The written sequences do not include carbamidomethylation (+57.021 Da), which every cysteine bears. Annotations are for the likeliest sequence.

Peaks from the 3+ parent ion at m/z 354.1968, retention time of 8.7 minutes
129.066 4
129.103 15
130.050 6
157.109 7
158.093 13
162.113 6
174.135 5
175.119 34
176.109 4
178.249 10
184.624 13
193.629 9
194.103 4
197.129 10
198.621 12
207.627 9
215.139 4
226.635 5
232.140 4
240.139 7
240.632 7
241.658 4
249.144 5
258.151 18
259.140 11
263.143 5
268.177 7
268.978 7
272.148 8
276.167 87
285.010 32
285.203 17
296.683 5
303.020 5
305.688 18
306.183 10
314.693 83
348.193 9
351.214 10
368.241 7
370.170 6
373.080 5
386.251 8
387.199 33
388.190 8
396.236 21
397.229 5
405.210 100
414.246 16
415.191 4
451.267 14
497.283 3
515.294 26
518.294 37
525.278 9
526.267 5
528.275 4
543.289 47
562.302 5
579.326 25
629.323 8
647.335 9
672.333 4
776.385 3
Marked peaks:
m/z 175.12: y1
m/z 276.17: y2
m/z 405.21: y3
m/z 518.29: y4
m/z 647.34: y5
m/z 776.39: y6
m/z 285.20: b2
m/z 414.25: b3
m/z 207.63: b3^2
m/z 543.29: b4
m/z 272.15: b4^2
m/z 157.11: y1-H2O
m/z 158.09: y1-NH3
m/z 259.14: y2-NH3
m/z 387.20: y3-H2O
m/z 194.10: y3-H2O^2
m/z 629.32: y5-H2O
m/z 268.18: b2-NH3
m/z 396.24: b3-H2O
m/z 198.62: b3-H2O^2
m/z 525.28: b4-H2O
m/z 526.27: b4-NH3
m/z 263.14: b4-H2O^2
m/z 386.25: a3
m/z 515.29: a4
m/z 348.19: parent-H2O^3
Proposed sequence: RKEEIETR
ID confidence: 99%
Theoretical neutral mass: 1059.5673 Da | Mass error: +1.2 ppm | Bonds covered: 6 of 7 | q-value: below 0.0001 | Precursor neutral mass: 1059.569 Da | Order not shown by the fragments: R1-K2

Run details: The sample originates from Moorella thermoacetica ATCC 39073. Recorded for this sample: strain: ATCC 39073. The proteins underwent trypsin digestion. The spectra come from Orbitrap Fusion Lumos, and fragmentation was by HCD.